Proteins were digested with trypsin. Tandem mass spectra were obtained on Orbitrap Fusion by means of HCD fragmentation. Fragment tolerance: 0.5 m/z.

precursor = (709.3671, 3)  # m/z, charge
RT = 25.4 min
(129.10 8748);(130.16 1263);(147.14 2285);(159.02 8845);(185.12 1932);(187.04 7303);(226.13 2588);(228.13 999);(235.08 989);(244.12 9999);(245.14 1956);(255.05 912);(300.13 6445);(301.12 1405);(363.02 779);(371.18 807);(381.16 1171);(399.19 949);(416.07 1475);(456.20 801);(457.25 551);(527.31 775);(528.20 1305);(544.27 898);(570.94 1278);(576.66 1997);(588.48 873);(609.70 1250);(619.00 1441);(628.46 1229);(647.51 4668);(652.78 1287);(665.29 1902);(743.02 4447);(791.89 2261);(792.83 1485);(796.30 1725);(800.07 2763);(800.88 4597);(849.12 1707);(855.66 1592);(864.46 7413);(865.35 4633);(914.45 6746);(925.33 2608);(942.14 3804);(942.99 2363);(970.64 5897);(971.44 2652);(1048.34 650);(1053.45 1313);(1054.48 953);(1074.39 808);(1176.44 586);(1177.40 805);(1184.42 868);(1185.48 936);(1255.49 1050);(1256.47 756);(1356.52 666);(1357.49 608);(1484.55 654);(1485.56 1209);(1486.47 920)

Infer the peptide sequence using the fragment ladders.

Charge 3+ and m/z 709.3671 put the neutral mass of the precursor at 2125.079 Da.

With water plus a proton (19.018) as the starting point, the y ladder from the C-terminus reads:
y1 147.14: +128.12 = K/Q
y2 244.12: +96.98 = P
y3 381.16: +137.04 = H
y4 528.20: +147.04 = F
y5 665.29: +137.09 = H
y6 796.30: +131.01 = M
y7 925.33: +129.03 = E
y8 1053.45: +128.12 = K/Q
y9 1184.42: +130.97 = M
y10 1255.49: +71.07 = A
y12 1484.55: +229.06 = perhaps D + N, or K/Q + T (order unknown)
Step from the last y ion to MH+: 641.54 = a gap, not read here

Reading from the N-terminal end, the b series starts at a proton (1.007):
b? 187.04: +186.03 = perhaps W, or A + D, or E + G, or S + V (order unknown)
b? 300.13: +113.09 = L/I
b? 399.19: +99.06 = V
b? 527.31: +128.12 = K/Q

Between the cleavages of b 527.31 and y 1484.55, by the precursor mass: 115.23 = D

Reading, N- to C-terminus: [186.03 Da]LV(K/Q)D[229.06 Da]AM(K/Q)EMHFHP(K/Q) (unresolved stretches are given as masses). Any L could be I.

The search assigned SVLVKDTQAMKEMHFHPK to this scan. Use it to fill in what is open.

SV accounts for the 186.03 gap (calc. 186.100).
TQ accounts for the 229.06 gap (calc. 229.106).
Its calculated mass is 2125.081 Da, and the precursor gives 2125.079.

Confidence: 99%
Fragment annotation:
ion	m/z
y1-H2O+	129.10
y1+	147.14
a2+	159.02
b2+	187.04
y2-H2O+	226.13
y2+	244.12
b3+	300.13
a4+	371.18
y3+	381.16
b4+	399.19
b5+	527.31
y4+	528.20
y14+++ or b15-H2O+++	576.66
y15+++	609.70
y10++ or b16+++	628.46
y16+++	647.51
y5+	665.29
y12++	743.02
y6+	796.30
b14++	800.07
y14++	864.46
y15++	914.45
y7+	925.33
b16++	942.14
y16++	970.64
y8+	1053.45
y8+ iso1	1054.48
y9+	1184.42
y10+	1255.49
y10+ iso1	1256.47
y12+	1484.55